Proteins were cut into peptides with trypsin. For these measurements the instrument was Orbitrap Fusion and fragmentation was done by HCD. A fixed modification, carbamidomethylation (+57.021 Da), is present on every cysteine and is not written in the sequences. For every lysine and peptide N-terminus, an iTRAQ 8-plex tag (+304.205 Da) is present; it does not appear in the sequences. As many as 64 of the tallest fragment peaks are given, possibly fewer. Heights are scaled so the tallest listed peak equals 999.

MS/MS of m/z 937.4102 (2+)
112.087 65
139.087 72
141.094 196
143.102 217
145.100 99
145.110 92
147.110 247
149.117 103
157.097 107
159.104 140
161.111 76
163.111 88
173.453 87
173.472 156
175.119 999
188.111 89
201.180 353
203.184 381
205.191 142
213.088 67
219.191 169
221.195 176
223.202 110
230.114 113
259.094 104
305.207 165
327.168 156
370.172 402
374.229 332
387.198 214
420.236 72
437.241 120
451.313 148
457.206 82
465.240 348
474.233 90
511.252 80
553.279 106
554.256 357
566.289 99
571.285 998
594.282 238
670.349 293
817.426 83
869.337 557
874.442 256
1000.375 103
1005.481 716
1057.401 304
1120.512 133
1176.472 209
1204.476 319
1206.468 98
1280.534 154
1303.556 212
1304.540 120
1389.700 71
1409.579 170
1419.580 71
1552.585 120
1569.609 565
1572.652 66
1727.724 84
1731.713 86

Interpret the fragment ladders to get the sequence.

The neutral mass of the precursor (m/z 937.4102, 2+) is 1872.806 Da.

y ladder, read from the C-terminal end, beginning with water plus a proton (19.018):
y1 175.119: +156.101 = R
y3 387.198: +212.079 = a mass that would fit D + P
y4 474.233: +87.035 = S
y5 571.285: +97.052 = P
y6 670.349: +99.064 = V
y7 817.426: +147.077 = F
y8 874.442: +57.016 = G
y9 1005.481: +131.039 = M
y10 1120.512: +115.031 = D
y11 1280.534: +160.022 = C(+57.02)
y12 1409.579: +129.045 = E
Delta (MH+ - last y): 464.23 = C(+57.02) with the terminal +304.21

b series, reading in from the N-terminus, initial value a proton (1.007):
b1 465.240: +464.233 = C(+57.02) with the terminal +304.21
b2 594.282: +129.042 = E
b4 869.337: +275.055 = a mass that would fit C(+57.02) + D
b5 1000.375: +131.038 = M
b6 1057.401: +57.026 = G
b7 1204.476: +147.075 = F
b8 1303.556: +99.080 = V

Combined: CECDMGFVPS{212.079}R. These steps give only the mass of each gap.

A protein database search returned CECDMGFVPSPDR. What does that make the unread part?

- PD: calculated 212.080, observed 212.079
Calculated mass 1872.811 Da; observed 1872.806 Da.

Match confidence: very strong
Interpreted peaks: 175.12 [y1], 571.29 [y5], 1005.48 [y9], 869.34 [b4], 370.17 [y3-NH3], 554.26 [y5-NH3], 465.24 [b1], 1204.48 [b7], 1057.40 [b6], 670.35 [y6], 874.44 [y8], 594.28 [b2], 387.20 [y3], 1303.56 [b8], 1176.47 [a7], 1409.58 [y12], 327.17 [y6-NH3^2+], 1280.53 [y11], 1120.51 [y10], 437.24 [a1], 553.28 [y5-H2O], 1000.38 [b5], 566.29 [a2], 474.23 [y4], 817.43 [y7], 457.21 [y4-NH3], 213.09 [internal PD], 112.09 [R-NH3 immonium]